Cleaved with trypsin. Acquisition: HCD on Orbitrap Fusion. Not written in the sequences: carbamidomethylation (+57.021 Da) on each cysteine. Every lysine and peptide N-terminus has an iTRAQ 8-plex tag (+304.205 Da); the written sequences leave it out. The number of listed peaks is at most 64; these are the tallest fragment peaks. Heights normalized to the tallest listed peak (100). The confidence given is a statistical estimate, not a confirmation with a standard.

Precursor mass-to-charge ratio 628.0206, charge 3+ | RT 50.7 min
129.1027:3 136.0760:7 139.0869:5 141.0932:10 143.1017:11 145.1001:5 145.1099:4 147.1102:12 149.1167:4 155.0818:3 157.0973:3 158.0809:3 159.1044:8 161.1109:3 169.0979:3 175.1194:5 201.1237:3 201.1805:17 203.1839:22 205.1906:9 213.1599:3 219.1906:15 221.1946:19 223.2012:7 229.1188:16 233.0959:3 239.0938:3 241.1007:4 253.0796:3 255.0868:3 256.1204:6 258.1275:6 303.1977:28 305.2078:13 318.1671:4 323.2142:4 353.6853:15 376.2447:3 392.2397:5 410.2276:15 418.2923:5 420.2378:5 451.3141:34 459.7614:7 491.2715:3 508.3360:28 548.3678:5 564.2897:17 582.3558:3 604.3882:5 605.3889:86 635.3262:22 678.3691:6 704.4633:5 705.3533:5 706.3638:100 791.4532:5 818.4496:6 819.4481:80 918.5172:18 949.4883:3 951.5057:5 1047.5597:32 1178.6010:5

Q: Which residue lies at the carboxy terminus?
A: Lysine, symbol K.

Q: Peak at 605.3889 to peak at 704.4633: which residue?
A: The spacing comes out at 99.0744. That corresponds to valine (V), residue mass 99.0684.

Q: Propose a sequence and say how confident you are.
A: SGDAAIVEMVPGK
Probability correct: 99%
Other possibilities: none close

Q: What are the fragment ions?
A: b5 = 706.3638; y3 = 605.3889; b6 = 819.4481; y1 = 451.3141; b8 = 1047.5597; y2 = 508.3360; y3 2+ = 303.1977; b4 = 635.3262; b7 = 918.5172; b3 = 564.2897; int. VE = 229.1188; a5 = 678.3691; y4 = 704.4633; a6 = 791.4532; b1 = 392.2397; b9 = 1178.6010; int. VE-CO = 201.1237; int. PG = 155.0818; int. IV = 213.1599